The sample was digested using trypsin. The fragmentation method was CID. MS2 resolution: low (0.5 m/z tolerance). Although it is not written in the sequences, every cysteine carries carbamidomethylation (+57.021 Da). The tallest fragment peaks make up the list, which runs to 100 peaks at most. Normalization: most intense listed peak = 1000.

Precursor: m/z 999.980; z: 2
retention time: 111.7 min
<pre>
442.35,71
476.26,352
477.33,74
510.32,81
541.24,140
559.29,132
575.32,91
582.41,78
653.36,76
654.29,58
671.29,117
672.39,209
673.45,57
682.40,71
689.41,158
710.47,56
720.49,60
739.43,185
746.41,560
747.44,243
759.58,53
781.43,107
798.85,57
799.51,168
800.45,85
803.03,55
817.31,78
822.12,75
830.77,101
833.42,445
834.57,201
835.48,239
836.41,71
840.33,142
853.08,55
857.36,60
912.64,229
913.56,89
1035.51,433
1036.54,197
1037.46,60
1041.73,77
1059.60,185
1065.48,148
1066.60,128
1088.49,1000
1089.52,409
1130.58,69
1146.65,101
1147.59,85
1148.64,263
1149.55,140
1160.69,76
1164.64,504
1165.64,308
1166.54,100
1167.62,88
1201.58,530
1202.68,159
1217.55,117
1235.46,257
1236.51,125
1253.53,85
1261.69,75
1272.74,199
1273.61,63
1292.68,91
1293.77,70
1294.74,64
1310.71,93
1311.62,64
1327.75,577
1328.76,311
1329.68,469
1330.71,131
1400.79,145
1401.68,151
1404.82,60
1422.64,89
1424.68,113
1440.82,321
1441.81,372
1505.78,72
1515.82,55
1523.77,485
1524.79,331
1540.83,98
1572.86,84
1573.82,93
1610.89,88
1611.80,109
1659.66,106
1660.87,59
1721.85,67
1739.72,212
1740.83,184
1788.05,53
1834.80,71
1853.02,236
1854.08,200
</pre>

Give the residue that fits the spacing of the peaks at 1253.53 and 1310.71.
The spacing comes out at 57.18. That corresponds to glycine (G), residue mass 57.02.

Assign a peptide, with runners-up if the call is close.
1. DGSEAVLYETTSGNVSEIK, 99%

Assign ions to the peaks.
442.35 is b5-18, 476.26 is y4, 477.33 is y4 13C, 541.24 is b6-18, 559.29 is b6, 575.32 is y5, 672.39 is b7, 673.45 is b7 13C, 689.41 is y6, 746.41 is y7, 747.44 is y7 13C, 817.31 is b8-18, 833.42 is y8, 834.57 is y8 13C, 835.48 is b8, 836.41 is b8 13C, 1035.51 is y10, 1036.54 is y10 13C, 1065.48 is b10, 1146.65 is y11-18, 1147.59 is y11-18 13C, 1148.64 is b11-18, 1149.55 is b11-18 13C, 1164.64 is y11, 1165.64 is y11 13C, 1235.46 is b12-18, 1236.51 is b12-18 13C, 1253.53 is b12, 1292.68 is b13-18, 1293.77 is b13-18 13C, 1310.71 is b13, 1311.62 is b13 13C, 1327.75 is y12, 1328.76 is y12 13C, 1424.68 is b14, 1440.82 is y13, 1505.78 is b15-18, 1523.77 is b15, 1524.79 is b15 13C, 1610.89 is y15 or b16, 1739.72 is b17 or y16, 1834.80 is b18-18, 1853.02 is b18, 1854.08 is b18 13C